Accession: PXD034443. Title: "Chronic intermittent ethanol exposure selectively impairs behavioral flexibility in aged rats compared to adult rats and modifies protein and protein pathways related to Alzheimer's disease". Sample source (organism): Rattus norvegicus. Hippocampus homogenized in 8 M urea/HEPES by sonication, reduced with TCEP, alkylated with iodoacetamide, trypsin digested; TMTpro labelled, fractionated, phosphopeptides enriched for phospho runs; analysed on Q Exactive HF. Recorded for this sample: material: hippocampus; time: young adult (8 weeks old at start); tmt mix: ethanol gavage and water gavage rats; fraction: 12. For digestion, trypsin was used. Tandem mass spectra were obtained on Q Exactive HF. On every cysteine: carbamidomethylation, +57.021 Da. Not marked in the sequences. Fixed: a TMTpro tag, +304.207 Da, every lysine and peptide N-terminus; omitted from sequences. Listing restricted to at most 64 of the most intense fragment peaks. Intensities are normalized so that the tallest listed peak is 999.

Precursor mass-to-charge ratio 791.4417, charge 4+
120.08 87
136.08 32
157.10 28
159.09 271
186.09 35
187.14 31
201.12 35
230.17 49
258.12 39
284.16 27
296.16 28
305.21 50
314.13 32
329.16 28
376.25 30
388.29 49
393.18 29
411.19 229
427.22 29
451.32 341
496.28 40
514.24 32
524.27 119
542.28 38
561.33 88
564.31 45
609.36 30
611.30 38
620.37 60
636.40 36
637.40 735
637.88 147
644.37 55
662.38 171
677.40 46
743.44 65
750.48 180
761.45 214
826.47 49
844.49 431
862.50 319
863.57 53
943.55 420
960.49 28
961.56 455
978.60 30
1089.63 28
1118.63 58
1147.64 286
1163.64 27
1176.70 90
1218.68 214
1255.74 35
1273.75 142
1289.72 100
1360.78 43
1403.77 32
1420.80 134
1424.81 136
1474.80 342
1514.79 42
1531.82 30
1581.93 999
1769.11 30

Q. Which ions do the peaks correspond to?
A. 451.32 [y1] | 637.40 [y2] | 750.48 [y3] | 863.57 [y4] | 978.60 [y5] | 1176.70 [y7] | 1273.75 [y8] | 1360.78 [y9] | 376.25 [b1] | 561.33 [b3] | 662.38 [b4] | 761.45 [b5] | 862.50 [b6] | 961.56 [b7] | 1147.64 [b8] | 1218.68 [b9] | 1289.72 [b10] | 1403.77 [b11] | 1474.80 [b12] | 1531.82 [b13] | 620.37 [y2-NH3] | 1255.74 [y8-H2O] | 644.37 [b4-H2O] | 743.44 [b5-H2O] | 844.49 [b6-H2O] | 943.55 [b7-H2O] | 1514.79 [b13-NH3] | 157.10 [internal GV] | 186.09 [internal GQ] | 201.12 [internal TV] | 258.12 [internal WA] | 296.16 [internal PPT] | 314.13 [internal PTD] | 329.16 [internal WAA] | 411.19 [internal PPTD] | 427.22 [internal PTDL] | 524.27 [internal PPTDL] | 159.09 [Imm-W] | 305.21 [tag ion]

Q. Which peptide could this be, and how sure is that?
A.
#1 AGQTVTVWAANAGVTASPPTDLIWK, very high, 99%

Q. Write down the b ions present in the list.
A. b1, b3, b4, b5, b6, b7, b8, b9, b10, b11, b12 and b13.

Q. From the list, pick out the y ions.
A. y1, y2, y3, y4, y5, y7, y8 and y9.